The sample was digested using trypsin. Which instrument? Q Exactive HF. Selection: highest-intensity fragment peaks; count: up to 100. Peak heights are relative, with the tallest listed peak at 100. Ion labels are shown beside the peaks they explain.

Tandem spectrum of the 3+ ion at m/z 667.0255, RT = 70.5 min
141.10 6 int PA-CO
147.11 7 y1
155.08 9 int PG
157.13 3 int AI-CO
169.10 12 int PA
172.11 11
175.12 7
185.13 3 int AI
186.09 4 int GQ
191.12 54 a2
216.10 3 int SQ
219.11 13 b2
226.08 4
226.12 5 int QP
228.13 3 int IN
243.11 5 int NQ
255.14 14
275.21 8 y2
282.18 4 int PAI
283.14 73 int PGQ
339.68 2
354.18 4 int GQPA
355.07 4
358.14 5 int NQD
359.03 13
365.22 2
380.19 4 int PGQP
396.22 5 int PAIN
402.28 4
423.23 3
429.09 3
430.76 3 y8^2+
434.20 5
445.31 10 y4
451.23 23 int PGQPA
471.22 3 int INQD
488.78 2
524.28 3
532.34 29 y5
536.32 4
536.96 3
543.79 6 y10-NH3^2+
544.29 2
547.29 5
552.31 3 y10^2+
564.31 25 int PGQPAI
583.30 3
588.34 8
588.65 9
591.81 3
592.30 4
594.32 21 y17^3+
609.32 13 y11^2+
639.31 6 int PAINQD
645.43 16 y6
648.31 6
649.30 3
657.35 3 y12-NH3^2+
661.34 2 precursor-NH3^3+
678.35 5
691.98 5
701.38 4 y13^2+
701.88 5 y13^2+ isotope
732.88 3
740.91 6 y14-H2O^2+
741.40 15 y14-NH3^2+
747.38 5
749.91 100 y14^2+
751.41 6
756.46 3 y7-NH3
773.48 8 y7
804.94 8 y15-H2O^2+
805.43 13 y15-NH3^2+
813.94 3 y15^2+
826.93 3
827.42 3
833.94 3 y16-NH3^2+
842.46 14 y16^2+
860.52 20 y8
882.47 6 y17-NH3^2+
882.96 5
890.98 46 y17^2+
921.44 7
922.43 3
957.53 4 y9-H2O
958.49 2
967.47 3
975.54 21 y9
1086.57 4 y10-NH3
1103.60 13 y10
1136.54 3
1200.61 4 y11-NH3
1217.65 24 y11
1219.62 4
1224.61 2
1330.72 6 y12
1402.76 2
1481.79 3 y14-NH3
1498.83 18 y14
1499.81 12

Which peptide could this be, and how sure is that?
{"AFPGQPAINQDSQISGLKK": 0.99}